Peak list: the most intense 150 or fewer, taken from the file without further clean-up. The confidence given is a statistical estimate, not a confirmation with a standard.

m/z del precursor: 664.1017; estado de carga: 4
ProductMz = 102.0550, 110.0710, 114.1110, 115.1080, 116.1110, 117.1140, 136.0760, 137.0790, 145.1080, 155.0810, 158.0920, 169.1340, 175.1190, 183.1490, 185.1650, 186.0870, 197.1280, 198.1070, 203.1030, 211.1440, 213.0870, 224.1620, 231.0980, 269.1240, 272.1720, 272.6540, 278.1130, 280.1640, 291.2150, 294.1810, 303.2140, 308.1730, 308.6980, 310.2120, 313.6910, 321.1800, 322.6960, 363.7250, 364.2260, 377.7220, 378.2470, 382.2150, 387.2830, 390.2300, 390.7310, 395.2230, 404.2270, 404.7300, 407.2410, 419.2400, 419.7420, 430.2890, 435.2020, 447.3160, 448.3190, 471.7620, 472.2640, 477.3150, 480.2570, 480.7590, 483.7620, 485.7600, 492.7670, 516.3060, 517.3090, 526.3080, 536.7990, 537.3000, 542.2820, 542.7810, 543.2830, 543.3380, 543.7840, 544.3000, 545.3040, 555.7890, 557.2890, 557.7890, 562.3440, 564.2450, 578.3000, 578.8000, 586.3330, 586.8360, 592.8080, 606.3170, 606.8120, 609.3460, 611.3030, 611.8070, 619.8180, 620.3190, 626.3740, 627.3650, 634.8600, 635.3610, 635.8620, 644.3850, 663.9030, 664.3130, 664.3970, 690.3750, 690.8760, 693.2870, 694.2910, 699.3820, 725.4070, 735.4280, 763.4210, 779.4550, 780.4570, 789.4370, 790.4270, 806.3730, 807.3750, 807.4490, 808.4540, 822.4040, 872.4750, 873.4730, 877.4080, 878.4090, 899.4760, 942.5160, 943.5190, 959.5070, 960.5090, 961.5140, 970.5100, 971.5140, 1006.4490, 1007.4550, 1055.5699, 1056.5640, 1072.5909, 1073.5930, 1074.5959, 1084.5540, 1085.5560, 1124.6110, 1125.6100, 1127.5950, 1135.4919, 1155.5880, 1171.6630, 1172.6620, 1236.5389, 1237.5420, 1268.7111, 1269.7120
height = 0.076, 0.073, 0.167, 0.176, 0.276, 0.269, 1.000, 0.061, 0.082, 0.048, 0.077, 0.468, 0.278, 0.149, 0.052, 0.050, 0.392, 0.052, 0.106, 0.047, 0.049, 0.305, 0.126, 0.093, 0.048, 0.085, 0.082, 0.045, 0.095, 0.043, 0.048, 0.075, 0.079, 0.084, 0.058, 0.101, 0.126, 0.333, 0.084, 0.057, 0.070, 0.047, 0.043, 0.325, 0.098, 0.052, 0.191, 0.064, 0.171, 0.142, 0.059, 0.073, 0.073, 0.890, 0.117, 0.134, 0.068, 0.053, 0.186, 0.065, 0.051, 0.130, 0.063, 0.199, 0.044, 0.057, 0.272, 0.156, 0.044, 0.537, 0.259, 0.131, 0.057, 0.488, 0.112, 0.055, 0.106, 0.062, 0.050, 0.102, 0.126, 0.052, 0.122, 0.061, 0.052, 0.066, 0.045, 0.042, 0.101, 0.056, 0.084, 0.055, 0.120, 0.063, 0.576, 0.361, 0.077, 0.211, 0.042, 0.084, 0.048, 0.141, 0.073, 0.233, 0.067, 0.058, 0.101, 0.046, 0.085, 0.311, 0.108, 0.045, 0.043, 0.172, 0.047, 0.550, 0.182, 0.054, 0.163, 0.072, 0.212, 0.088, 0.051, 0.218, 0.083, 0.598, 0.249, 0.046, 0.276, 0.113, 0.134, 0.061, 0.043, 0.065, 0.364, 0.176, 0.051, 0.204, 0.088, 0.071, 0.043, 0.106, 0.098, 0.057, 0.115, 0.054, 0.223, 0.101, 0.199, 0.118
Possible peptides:
  (+144.10)-RLETYYNATEPVISFYDK(+144.10)R: 99%
Mods: an iTRAQ 4-plex tag on the N-terminus and an iTRAQ 4-plex tag on K18 | Molecular formula: C116[13C]6H185N29[15N]2O35 | Error: -0.5 ppm | Backbone bonds with an ion: 16 of 18 | From protein: Adenylate kinase isoenzyme 1 (Ak1, Q9R0Y5) | Position in protein: 149-167 | Measured neutral mass: 2652.378 Da | Residues the ladder does not order: R1-E3
Fragment assignments:
  136.0760 Y immonium
  447.3160 y2+
  959.5070 y6+
  634.8600 y9++
  807.4490 b5+
  542.7810 b7++
  169.1340 internal PV-CO
  197.1280 internal PV
  1072.5909 y7+
  635.3610 y9++ isotope
  779.4550 a5+
  224.1620 y2++
  175.1190 y1+
  116.1110 tag reporter
  970.5100 b6+
  536.7990 y7++
  117.1140 tag reporter
  543.2830 b7++ isotope
  960.5090 y6+ isotope
  942.5160 a6+
  644.3850 b4+
  1084.5540 b7+
  1268.7111 y9+
  404.2270 b5++
  480.2570 y6++
  808.4540 b5+ isotope
  115.1080 tag reporter
  1073.5930 y7+ isotope
  114.1110 tag reporter
  872.4750 y5+
  537.3000 y7++ isotope
  690.3750 y10-H2O++
  543.3380 b3+
  485.7600 b6++
  322.6960 b4++
  231.0980 internal ET
  578.3000 b8++
  586.3330 y8++
  626.3740 b4-H2O+
  1269.7120 y9+ isotope
  448.3190 y2+ isotope
  1171.6630 y8+
  971.5140 b6+ isotope
  780.4570 a5+ isotope
  1127.5950 a8+
  203.1030 internal ET-CO
  725.4070 y4+
  1085.5560 b7+ isotope
  619.8180 b9-H2O++
  310.2120 internal PVI
  943.5190 a6+ isotope
  145.1080 intact tag
  278.1130 internal YN
  158.0920 y1-NH3+
  635.8620 y9++ 2nd isotope
  102.0550 E immonium
  430.2890 y2-NH3+
  690.8760 y10-H2O++ isotope
  873.4730 y5+ isotope
  480.7590 y6++ isotope
  1056.5640 a7+
  404.7300 b5++ isotope
  137.0790 Y immonium isotope
  586.8360 y8++ isotope
  313.6910 b4-H2O++
  699.3820 y10++
  526.3080 b3-NH3+
  543.7840 b7++ 2nd isotope
  1155.5880 b8+
  620.3190 b9-H2O++ isotope
  1172.6620 y8+ isotope
  578.8000 b8++ isotope
  395.2230 b5-H2O++
  1074.5959 y7+ 2nd isotope
  562.3440 y3+
  186.0870 internal NA
  213.0870 internal ET-H2O
  272.1720 b3++
  961.5140 y6+ 2nd isotope
  789.4370 b5-H2O+
  790.4270 b5-NH3+
  1055.5699 y7-NH3+

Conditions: Sample from Mus musculus. The sample: material: sperm; itraq mix: Cmtm4 knockout and wild type. Digestion of the proteins employed trypsin. Instrument of acquisition: Q Exactive.